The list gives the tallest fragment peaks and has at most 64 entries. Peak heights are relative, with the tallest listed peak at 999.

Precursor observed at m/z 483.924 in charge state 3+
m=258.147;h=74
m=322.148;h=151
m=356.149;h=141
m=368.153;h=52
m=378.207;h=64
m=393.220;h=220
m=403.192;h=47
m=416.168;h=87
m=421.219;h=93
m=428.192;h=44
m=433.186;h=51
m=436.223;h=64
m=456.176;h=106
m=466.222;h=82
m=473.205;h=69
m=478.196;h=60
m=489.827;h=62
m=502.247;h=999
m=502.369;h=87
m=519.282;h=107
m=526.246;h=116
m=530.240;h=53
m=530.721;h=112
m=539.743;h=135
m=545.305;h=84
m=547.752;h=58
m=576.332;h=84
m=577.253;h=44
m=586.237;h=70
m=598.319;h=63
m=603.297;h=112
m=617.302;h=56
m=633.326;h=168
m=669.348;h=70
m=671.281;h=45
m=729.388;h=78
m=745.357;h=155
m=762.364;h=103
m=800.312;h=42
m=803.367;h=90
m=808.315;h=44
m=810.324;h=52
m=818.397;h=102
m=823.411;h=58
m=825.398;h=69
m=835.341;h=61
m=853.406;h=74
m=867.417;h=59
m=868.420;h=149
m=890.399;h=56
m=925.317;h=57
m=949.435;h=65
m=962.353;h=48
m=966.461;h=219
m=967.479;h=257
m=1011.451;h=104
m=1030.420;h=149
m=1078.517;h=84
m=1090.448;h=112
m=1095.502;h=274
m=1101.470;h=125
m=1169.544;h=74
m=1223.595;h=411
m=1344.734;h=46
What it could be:
1) LLKEGFENESKR, almost certain
Formula: C63H104N18O21; Intensity explained: 24%; Backbone bonds with an ion: 6 of 11; Protein match: Guanylate-binding protein 2 (GBP2, P32456); Species: Homo sapiens; Measured neutral mass: 1448.750 Da; Order not shown by the fragments: G5-F6, E9-R12
Assigned peaks:
m=258.147;h=74 <?>
m=322.148;h=151 <?>
m=356.149;h=141 <?>
m=368.153;h=52 <?>
m=378.207;h=64 <?>
m=393.220;h=220 <?>
m=403.192;h=47 <?>
m=416.168;h=87 <?>
m=421.219;h=93 <?>
m=428.192;h=44 <?>
m=433.186;h=51 <?>
m=436.223;h=64 <?>
m=456.176;h=106 <?>
m=466.222;h=82 <?>
m=473.205;h=69 <?>
m=478.196;h=60 <?>
m=489.827;h=62 <?>
m=502.247;h=999 <?>
m=502.369;h=87 <?>
m=519.282;h=107 <y4>
m=526.246;h=116 <?>
m=530.240;h=53 <?>
m=530.721;h=112 <?>
m=539.743;h=135 <y9-NH3++>
m=545.305;h=84 <?>
m=547.752;h=58 <?>
m=576.332;h=84 <?>
m=577.253;h=44 <?>
m=586.237;h=70 <?>
m=598.319;h=63 <?>
m=603.297;h=112 <y10-H2O++>
m=617.302;h=56 <?>
m=633.326;h=168 <y5>
m=669.348;h=70 <?>
m=671.281;h=45 <?>
m=729.388;h=78 <?>
m=745.357;h=155 <y6-NH3>
m=762.364;h=103 <y6>
m=800.312;h=42 <?>
m=803.367;h=90 <?>
m=808.315;h=44 <?>
m=810.324;h=52 <?>
m=818.397;h=102 <?>
m=823.411;h=58 <?>
m=825.398;h=69 <?>
m=835.341;h=61 <?>
m=853.406;h=74 <?>
m=867.417;h=59 <?>
m=868.420;h=149 <?>
m=890.399;h=56 <?>
m=925.317;h=57 <?>
m=949.435;h=65 <y8-NH3>
m=962.353;h=48 <?>
m=966.461;h=219 <y8>
m=967.479;h=257 <?>
m=1011.451;h=104 <?>
m=1030.420;h=149 <?>
m=1078.517;h=84 <?>
m=1090.448;h=112 <?>
m=1095.502;h=274 <y9>
m=1101.470;h=125 <?>
m=1169.544;h=74 <?>
m=1223.595;h=411 <y10>
m=1344.734;h=46 <?>

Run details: Organism of origin: Homo sapiens. Sample conditions: material: esophageal biopsy. The enzyme used for digestion was trypsin. The mass spectrometer used for acquisition was timsTOF Pro 2.